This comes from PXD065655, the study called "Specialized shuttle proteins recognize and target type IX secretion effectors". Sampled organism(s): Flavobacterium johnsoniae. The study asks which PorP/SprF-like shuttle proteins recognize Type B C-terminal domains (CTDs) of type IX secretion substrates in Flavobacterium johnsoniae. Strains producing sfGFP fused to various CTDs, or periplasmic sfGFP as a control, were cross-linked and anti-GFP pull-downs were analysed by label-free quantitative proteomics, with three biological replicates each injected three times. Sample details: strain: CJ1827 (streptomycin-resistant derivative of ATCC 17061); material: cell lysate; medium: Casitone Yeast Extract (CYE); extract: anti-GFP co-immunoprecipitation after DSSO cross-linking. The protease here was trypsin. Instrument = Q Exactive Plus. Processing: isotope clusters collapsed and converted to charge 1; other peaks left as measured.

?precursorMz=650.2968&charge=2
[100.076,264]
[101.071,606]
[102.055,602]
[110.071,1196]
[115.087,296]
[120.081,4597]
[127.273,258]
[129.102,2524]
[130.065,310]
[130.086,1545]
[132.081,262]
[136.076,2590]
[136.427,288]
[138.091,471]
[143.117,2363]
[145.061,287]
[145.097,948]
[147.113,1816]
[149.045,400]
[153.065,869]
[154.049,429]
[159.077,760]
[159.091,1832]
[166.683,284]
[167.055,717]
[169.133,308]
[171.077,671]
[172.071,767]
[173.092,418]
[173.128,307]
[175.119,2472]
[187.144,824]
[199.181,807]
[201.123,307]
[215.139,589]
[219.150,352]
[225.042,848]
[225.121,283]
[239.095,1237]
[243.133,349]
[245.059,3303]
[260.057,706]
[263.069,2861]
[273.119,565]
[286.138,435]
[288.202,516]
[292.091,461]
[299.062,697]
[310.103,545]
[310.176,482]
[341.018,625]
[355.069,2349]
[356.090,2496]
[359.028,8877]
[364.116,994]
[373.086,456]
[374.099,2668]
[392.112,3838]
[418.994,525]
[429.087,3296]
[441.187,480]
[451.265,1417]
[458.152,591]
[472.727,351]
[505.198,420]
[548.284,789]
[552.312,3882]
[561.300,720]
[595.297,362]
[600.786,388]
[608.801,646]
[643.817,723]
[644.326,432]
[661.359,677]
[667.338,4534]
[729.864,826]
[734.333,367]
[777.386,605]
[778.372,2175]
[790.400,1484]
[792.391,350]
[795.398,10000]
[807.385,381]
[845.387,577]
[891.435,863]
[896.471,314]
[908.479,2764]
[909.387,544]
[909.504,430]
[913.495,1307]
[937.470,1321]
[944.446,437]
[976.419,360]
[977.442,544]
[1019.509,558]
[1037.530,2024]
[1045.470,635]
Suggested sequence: (fo)-SM(ox)ELQDTYLR
Confidence: 80%
Competing matches: S(fo)M(ox)ELQDTYLR (prob. 10%)
These differ only in where the modification sits.
Peak assignments, taking the likeliest candidate: 101.071: imm(Q) | 102.055: imm(E) | 136.076: imm(Y) | 175.119: y1 | 215.139: internal EL-28 | 225.121: internal EL-18 | 243.133: internal EL | 245.059: b2-18 | 263.069: b2 | 288.202: y2 | 364.116: a3 | 374.099: b3-18 | 392.112: b3 | 451.265: y3 | 505.198: b4 | 552.312: y4 | 667.338: y5 | 777.386: y6-18 | 778.372: y6-17 | 795.398: y6 | 908.479: y7 | 1019.509: y8-18 | 1037.530: y8